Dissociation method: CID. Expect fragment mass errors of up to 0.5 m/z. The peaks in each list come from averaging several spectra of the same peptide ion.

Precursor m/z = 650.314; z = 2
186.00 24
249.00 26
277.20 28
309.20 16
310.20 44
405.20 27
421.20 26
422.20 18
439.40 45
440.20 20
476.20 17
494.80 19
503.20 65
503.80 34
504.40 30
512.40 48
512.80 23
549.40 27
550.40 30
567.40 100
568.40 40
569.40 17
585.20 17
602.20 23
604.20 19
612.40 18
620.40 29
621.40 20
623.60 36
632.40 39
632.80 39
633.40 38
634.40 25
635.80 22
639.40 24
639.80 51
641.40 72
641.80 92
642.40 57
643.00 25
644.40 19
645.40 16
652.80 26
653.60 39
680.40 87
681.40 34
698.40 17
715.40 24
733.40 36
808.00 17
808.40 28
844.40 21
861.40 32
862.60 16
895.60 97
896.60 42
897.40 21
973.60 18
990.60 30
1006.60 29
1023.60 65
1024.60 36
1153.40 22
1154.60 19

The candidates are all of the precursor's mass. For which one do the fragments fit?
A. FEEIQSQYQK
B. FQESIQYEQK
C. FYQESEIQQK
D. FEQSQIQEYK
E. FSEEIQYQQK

(D)

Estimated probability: 99%
Fragment ions: y2+ at 310.20; y3+ at 439.40; y4+ at 567.40; y5+ at 680.40; y6+ at 808.40; y7+ at 895.60; y8+ at 1023.60; y8++ at 512.40; b2+ at 277.20; b3+ at 405.20; b5+ at 620.40; b6+ at 733.40; b7+ at 861.40; b8+ at 990.60; y3-H2O+ at 421.20; y4-H2O+ at 549.40; b6-H2O+ at 715.40; b7-NH3+ at 844.40; precursor-H2O++ at 641.40; y4+ 13C at 568.40; y5+ 13C at 681.40; b7+ 13C at 862.60; y7+ 13C at 896.60; y8+ 13C at 1024.60